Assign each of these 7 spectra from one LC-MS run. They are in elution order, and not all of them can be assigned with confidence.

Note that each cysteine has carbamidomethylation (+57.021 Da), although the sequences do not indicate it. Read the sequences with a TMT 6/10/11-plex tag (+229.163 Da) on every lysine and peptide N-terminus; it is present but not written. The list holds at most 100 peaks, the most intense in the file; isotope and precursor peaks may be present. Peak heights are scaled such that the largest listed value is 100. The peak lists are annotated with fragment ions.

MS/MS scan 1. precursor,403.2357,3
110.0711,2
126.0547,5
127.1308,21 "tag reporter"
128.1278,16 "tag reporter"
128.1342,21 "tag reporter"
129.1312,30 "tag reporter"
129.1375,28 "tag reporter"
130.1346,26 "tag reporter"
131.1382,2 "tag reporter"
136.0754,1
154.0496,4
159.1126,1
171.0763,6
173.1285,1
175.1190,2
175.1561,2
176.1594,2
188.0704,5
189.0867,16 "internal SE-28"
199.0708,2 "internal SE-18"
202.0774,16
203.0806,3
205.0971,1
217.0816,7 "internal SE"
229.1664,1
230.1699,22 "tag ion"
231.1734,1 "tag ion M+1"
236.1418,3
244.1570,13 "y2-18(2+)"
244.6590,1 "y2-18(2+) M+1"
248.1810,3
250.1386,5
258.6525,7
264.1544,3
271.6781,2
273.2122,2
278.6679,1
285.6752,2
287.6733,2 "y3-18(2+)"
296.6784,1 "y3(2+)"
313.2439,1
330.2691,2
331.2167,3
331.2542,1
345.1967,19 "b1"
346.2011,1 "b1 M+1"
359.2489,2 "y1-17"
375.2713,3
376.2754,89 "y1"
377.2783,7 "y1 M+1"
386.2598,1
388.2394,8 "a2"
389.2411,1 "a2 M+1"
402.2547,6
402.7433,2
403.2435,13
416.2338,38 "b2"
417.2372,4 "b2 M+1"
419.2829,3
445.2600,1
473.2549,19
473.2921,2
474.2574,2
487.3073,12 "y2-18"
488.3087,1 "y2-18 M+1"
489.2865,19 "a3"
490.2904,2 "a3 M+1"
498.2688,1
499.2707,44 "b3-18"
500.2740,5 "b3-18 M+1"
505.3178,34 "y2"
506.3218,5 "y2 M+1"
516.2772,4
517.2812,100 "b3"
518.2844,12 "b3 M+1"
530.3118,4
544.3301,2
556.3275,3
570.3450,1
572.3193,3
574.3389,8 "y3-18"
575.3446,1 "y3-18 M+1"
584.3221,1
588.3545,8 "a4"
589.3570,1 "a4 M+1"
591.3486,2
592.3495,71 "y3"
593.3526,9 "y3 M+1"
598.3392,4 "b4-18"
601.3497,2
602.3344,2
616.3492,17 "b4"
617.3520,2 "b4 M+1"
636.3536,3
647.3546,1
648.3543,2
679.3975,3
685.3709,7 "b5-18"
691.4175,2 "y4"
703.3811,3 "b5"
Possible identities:
- DATVSEK [95%]
Modifications: only the fixed ones | Order not fixed by the main ion series: none

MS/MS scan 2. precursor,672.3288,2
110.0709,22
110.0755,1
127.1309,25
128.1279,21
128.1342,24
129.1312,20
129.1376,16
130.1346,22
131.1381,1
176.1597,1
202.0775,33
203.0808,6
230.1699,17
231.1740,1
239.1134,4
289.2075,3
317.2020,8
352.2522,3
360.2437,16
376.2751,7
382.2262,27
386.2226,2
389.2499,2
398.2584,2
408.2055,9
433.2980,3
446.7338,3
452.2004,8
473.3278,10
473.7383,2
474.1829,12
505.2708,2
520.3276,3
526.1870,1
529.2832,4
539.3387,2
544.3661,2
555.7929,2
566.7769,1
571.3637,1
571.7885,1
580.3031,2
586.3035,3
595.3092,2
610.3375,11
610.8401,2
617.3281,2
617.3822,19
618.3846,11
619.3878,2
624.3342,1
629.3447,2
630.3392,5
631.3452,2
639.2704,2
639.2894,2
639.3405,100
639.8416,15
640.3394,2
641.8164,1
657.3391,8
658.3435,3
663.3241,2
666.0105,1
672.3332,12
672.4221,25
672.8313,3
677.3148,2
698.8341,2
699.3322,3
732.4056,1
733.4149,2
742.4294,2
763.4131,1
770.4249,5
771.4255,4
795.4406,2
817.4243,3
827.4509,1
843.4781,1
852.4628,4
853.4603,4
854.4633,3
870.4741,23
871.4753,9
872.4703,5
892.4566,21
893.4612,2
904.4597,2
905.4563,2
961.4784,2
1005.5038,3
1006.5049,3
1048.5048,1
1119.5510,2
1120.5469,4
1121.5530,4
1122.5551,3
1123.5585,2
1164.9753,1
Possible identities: unassigned

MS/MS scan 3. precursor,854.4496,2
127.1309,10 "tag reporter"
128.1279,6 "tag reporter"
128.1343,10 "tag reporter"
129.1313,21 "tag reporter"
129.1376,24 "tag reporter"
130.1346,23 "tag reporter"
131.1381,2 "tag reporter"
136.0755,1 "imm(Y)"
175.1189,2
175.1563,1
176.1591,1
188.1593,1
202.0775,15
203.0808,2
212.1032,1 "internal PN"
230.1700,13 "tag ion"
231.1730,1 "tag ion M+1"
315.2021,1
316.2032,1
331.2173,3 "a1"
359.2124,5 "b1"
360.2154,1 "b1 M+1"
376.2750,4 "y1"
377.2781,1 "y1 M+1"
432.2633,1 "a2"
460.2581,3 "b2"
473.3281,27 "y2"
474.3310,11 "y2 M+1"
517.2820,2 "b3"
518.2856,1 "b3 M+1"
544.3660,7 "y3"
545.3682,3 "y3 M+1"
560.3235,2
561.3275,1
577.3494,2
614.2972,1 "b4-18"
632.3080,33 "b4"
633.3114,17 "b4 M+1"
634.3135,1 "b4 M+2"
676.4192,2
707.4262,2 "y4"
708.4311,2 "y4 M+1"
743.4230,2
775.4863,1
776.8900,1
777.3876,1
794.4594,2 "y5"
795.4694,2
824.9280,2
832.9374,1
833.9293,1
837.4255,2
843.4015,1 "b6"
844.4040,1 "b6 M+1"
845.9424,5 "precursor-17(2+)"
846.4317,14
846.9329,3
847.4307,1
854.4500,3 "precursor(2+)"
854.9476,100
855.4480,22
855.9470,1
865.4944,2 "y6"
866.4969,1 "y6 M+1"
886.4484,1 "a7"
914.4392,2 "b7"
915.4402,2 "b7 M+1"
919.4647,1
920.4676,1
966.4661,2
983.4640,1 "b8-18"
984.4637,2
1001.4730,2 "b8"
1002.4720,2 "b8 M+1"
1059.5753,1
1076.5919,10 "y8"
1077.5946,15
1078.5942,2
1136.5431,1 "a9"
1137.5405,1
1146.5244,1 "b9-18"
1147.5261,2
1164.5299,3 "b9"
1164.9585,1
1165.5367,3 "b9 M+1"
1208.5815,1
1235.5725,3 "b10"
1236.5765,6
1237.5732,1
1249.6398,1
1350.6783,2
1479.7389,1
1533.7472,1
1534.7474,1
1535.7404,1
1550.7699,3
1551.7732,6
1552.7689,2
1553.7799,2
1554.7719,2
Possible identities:
- ETGDPNASYAPK [99%]
Modifications: only the fixed ones | Order not fixed by the main ion series: P5-N6

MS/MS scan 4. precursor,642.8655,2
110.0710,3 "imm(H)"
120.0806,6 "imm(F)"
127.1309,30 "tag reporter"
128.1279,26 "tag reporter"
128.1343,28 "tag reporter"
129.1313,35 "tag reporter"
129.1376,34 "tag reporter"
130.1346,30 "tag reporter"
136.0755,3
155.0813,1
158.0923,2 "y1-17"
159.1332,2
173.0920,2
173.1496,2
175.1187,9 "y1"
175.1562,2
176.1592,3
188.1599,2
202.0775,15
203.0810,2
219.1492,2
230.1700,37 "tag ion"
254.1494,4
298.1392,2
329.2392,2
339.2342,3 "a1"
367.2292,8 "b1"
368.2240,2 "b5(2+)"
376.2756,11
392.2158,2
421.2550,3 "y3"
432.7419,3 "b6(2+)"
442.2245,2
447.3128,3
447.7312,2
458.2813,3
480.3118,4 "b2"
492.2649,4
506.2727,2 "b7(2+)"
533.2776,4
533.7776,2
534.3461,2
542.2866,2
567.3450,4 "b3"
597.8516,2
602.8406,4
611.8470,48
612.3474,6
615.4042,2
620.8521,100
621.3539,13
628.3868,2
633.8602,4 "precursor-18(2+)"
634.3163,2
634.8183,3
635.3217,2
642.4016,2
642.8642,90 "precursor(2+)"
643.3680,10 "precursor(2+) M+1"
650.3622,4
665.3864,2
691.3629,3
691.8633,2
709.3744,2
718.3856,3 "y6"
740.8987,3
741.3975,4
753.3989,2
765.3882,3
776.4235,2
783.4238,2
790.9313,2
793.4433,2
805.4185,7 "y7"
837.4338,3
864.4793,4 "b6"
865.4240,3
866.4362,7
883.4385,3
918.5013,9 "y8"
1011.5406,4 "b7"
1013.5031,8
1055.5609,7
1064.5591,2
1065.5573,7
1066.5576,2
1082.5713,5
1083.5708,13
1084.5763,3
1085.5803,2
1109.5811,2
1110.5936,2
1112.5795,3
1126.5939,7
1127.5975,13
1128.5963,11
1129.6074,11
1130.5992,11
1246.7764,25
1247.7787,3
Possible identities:
- HISPAEFVR [85%]
Modifications: only the fixed ones | Order not fixed by the main ion series: P4-A5

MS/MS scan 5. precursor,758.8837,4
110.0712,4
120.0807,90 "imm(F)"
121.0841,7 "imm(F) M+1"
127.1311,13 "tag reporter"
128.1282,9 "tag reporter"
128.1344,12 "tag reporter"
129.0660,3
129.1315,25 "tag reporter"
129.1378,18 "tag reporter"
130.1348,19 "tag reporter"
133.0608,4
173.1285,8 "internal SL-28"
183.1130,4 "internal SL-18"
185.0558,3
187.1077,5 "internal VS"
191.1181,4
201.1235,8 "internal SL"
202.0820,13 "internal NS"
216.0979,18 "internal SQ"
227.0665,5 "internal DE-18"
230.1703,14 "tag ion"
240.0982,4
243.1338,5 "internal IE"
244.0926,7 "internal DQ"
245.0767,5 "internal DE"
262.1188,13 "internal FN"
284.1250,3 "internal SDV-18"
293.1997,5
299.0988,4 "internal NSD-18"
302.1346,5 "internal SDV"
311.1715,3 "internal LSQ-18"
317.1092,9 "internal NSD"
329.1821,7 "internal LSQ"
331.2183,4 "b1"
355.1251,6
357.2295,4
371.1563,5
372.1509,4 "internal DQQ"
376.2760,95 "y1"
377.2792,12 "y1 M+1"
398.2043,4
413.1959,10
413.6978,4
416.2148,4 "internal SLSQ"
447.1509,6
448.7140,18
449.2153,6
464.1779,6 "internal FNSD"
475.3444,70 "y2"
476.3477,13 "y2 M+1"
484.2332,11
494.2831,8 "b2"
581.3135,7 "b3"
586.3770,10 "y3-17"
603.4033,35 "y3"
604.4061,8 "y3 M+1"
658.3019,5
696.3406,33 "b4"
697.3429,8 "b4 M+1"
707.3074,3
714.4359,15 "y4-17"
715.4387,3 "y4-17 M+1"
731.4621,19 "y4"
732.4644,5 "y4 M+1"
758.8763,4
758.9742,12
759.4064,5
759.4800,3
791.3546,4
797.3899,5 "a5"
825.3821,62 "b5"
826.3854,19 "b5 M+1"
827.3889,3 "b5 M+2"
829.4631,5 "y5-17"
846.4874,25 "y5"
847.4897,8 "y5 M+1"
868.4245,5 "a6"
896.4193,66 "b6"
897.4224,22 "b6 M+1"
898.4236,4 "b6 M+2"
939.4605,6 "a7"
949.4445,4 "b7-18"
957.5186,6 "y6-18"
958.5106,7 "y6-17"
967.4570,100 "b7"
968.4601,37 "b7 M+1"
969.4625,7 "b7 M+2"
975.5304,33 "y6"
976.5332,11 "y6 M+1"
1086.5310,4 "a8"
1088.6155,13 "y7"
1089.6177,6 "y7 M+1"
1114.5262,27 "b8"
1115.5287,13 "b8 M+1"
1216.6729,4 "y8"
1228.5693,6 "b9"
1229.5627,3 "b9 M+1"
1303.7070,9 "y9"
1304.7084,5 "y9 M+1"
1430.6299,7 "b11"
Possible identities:
- TYSDEAAFNSDVSLSQIEDQQVK [99%]
Modifications: only the fixed ones | Order not fixed by the main ion series: S10-D11, V12-L14

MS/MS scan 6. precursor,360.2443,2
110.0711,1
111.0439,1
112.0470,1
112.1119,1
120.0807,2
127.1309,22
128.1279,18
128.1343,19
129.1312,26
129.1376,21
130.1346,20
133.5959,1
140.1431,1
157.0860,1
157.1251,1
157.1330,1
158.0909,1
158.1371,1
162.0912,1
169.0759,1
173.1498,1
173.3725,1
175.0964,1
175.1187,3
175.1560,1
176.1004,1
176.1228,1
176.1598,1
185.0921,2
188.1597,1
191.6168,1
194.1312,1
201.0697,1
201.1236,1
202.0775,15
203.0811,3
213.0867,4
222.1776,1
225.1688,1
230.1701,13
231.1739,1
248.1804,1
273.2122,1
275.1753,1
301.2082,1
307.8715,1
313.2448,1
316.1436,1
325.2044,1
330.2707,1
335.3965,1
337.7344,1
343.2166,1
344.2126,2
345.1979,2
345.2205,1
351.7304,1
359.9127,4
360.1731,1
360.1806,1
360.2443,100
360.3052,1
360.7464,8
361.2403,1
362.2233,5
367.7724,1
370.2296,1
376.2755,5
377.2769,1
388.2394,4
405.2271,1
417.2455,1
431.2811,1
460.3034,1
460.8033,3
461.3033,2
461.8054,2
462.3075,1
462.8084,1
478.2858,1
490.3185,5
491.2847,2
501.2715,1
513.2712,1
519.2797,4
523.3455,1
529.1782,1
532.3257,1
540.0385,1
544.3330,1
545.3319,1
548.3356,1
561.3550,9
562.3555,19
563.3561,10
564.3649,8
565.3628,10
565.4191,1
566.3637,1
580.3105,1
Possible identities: unknown

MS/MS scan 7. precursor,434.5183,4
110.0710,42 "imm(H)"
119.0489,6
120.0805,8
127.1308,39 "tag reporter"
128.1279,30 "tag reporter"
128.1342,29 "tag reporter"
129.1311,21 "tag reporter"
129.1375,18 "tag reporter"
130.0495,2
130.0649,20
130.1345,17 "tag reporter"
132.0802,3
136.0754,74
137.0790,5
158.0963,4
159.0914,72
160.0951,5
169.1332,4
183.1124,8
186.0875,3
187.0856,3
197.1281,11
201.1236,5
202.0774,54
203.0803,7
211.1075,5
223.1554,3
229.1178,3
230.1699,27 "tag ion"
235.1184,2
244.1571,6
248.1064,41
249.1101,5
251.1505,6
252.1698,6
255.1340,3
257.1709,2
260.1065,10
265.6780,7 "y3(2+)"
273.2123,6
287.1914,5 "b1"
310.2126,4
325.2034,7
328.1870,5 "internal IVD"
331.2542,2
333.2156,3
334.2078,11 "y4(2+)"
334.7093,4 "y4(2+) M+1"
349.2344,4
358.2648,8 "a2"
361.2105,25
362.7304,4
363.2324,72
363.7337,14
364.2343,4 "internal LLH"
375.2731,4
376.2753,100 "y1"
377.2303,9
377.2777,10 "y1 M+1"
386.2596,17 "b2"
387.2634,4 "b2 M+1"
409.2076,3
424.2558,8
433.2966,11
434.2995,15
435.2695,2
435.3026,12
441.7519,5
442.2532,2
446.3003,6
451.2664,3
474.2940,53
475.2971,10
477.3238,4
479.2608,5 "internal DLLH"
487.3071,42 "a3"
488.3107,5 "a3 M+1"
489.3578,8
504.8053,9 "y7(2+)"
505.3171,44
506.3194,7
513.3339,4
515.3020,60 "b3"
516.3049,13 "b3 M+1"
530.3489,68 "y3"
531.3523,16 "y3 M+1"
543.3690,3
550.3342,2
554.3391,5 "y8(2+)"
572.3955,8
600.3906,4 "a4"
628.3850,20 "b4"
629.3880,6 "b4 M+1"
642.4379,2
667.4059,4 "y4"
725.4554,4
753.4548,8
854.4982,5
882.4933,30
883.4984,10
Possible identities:
- GVEIVDLLHPGK [95%]
Modifications: only the fixed ones | Order not fixed by the main ion series: D6-L8, P10-G11

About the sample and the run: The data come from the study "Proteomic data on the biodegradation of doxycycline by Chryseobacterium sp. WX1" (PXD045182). Sample organism: Chryseobacterium sp. P567. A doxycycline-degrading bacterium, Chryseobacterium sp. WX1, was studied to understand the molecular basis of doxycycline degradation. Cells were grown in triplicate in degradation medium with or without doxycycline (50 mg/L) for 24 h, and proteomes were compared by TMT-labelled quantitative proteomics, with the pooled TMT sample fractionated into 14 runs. Conditions of this sample: strain: WX1; material: cells; time: 24 h; medium: doxycycline degradation medium. Proteins were proteolysed with trypsin. The measurements used Orbitrap Exploris 480 as the mass spectrometer and HCD for fragmentation.